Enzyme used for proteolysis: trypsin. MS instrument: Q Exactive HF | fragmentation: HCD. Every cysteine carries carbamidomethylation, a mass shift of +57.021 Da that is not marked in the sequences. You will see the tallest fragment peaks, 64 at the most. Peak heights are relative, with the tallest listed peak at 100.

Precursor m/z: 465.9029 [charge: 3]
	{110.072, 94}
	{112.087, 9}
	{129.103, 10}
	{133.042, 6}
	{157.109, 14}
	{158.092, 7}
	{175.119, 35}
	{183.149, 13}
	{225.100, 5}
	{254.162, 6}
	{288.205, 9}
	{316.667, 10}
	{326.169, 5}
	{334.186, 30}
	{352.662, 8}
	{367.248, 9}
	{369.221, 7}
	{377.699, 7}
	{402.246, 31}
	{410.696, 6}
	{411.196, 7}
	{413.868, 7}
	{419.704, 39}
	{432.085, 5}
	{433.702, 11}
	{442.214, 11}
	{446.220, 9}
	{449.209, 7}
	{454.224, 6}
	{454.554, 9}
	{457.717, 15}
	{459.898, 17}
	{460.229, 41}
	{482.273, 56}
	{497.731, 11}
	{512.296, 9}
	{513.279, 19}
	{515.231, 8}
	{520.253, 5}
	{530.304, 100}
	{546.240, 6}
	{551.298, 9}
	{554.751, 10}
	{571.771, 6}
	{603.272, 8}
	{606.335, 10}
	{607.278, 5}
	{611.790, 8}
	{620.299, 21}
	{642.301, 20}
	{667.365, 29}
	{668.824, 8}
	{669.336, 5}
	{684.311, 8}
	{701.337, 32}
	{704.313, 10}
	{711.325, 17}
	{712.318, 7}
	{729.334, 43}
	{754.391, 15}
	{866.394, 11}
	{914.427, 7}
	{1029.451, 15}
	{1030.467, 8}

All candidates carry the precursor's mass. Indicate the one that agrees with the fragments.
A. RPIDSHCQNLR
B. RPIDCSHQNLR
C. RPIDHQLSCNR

Answer: B
The b and y ions that match come to 17 for A, 23 for B and 11 for C.

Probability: 0.99
Explained peaks:
ion	m/z
imm(H)	110.072
imm(R-NH3)	112.087
imm(C(cam))	133.042
y1-H2O	157.109
y1-NH3	158.092
y1	175.119
int. SH	225.100
b2	254.162
y2	288.205
int. PID	326.169
y5++	334.186
b3	367.248
y6++	377.699
y3	402.246
y10+++	413.868
b7++	433.702
y7-NH3++	449.209
y7++	457.717
parent-H2O+++	459.898
parent-NH3+++	460.229
b4	482.273
b8++	497.731
y4-H2O	512.296
y4-NH3	513.279
y8++	515.231
y4	530.304
b9-NH3++	546.240
b9++	554.751
y9++	571.771
y10-NH3++	611.790
y10++	620.299
b5	642.301
y5	667.365
a6	701.337
b6-H2O	711.325
b6	729.334
y6	754.391
b7	866.394
y7	914.427
y8	1029.451